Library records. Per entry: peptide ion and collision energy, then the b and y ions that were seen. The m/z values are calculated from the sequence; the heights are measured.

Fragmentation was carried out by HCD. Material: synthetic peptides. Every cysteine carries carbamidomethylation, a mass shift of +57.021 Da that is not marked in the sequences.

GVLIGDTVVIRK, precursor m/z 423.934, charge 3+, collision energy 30
147.113	8	y1
157.097	32	b2
270.181	14	b3
303.214	9	y2
358.245	16	y6^2+
416.298	21	y3
444.269	41	y8^2+
500.811	55	y9^2+
515.366	56	y4
557.353	17	y10^2+
614.435	24	y5
715.482	27	y6
830.509	12	y7
887.531	100	y8
1000.615	9	y9

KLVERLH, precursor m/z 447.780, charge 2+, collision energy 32
156.077	18	y1
242.186	5	b2
269.161	3	y2
313.703	1	b5^2+
327.190	2	y5^2+
341.255	2	b3
370.245	1	b6^2+
383.732	3	y6^2+
425.262	8	y3
554.305	22	y4
626.398	5	b5
653.373	100	y5
739.482	4	b6
766.457	87	y6

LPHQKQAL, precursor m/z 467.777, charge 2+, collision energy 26
132.102	3	y1
203.139	6	y2
211.144	5	b2
331.198	2	y3
348.203	3	b3
362.709	100	y6^2+
366.711	3	b6^2+
402.230	16	b7^2+
411.235	49	y7^2+
476.262	1	b4
587.351	6	y5
604.357	2	b5
724.410	13	y6
732.415	2	b6
803.452	2	b7
821.463	4	y7

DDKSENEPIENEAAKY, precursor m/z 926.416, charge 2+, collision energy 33
182.081	3	y1
231.061	6	b2
310.176	100	y2
359.156	22	b3
381.213	33	y3
446.188	33	b4
452.250	22	y4
458.188	5	b8^2+
469.235	2	y8^2+
514.730	1	b9^2+
575.231	26	b5
579.251	1	b10^2+
581.293	10	y5
689.274	11	b6
695.336	19	y6
700.794	7	b12^2+
811.389	5	y14^2+
818.316	29	b7
824.378	14	y7
868.902	3	y15^2+
915.369	4	b8
937.463	3	y8
1028.453	8	b9
1034.515	41	y9
1157.496	5	b10
1163.558	5	y10
1271.539	1	b11
1277.601	5	y11

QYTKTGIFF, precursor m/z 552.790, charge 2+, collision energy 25
166.086	100	y1
292.129	9	b2
313.155	66	y2
393.177	3	b3
407.229	2	y7^2+
470.250	7	b8^2+
521.272	1	b4
584.308	4	y5
679.341	1	b6
712.403	9	y6
792.425	13	b7
813.451	37	y7
976.514	7	y8

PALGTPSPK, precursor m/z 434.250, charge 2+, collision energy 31
147.113	3	y1
169.097	73	b2
244.166	35	y2
282.181	10	b3
331.198	3	y3
339.203	3	b4
428.250	31	y4
440.250	5	b5
529.298	6	y5
586.320	46	y6
624.335	3	b7
699.404	100	y7
770.441	85	y8

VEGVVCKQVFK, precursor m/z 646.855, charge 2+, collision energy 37
147.113	45	y1
229.118	91	b2
286.140	100	b3
294.181	48	y2
385.208	21	b4
393.250	17	y3
405.221	17	y6^2+
454.755	17	y7^2+
504.289	21	y8^2+
521.308	32	y4
532.800	15	y9^2+
597.321	23	y10^2+
649.403	30	y5
772.402	7	b7
809.434	73	y6
900.461	21	b8
908.502	65	y7
999.529	7	b9
1007.571	5	y8
1064.592	59	y9
1193.635	6	y10

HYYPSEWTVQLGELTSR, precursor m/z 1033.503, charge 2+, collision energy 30
175.119	3	y1
301.130	100	b2
363.199	4	y3
464.193	53	b3
476.283	5	y4
662.347	12	y6
775.431	10	y7
777.320	4	b6
801.910	11	y14^2+
883.441	16	y15^2+
903.489	20	y8
963.400	3	b7
1002.558	12	y9
1064.447	3	b8
1103.605	23	y10
1289.685	17	y11
1418.727	4	y12
1505.759	8	y13
1602.812	83	y14
1765.875	26	y15
1928.939	3	y16